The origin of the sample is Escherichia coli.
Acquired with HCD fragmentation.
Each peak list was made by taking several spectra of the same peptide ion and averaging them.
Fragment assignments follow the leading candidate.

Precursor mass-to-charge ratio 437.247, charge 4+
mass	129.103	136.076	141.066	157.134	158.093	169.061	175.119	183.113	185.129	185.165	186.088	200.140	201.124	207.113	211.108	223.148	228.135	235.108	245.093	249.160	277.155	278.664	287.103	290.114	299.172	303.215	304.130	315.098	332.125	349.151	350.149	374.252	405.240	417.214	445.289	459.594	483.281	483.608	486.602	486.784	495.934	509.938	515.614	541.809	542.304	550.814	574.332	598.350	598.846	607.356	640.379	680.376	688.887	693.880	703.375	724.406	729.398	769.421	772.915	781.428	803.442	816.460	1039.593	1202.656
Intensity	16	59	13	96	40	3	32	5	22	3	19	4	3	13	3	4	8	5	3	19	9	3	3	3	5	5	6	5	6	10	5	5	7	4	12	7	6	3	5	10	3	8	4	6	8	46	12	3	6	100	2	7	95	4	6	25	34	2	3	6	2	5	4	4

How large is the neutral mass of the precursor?
Taking the proton mass 1.00728 off the m/z and then multiplying by 4 gives 1744.959 Da.

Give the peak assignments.
175.119 (y_1) | 303.215 (y_2) | 374.252 (y_3) | 445.289 (y_4) | 223.148 (y_4^2) | 574.332 (y_5) | 703.375 (y_6) | 816.460 (y_7) | 486.784 (y_8^2) | 550.814 (y_9^2) | 607.356 (y_10^2) | 405.240 (y_10^3) | 688.887 (y_11^2) | 459.594 (y_11^3) | 724.406 (y_12^2) | 781.428 (y_13^2) | 185.129 (b_2) | 299.172 (b_3) | 158.093 (y_1-NH3) | 278.664 (y_5-H2O^2) | 541.809 (y_9-H2O^2) | 542.304 (y_9-NH3^2) | 598.350 (y_10-H2O^2) | 598.846 (y_10-NH3^2) | 680.376 (y_11-NH3^2) | 772.915 (y_13-NH3^2) | 157.134 (a_2) | 186.088 (int NA) | 200.140 (int AK) | 207.113 (int AY-CO) | 228.135 (int LN) | 235.108 (int AY) | 249.160 (int YL-CO) | 277.155 (int YL) | 349.151 (int NAY) | 136.076 (imm(Y)) | 350.149 (int NAY M+1)

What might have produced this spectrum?
ALNAYLQRLEEAAKR
Confidence: 0.99

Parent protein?
Threonine--tRNA ligase (thrS, P0A8M3), residues 228 to 242.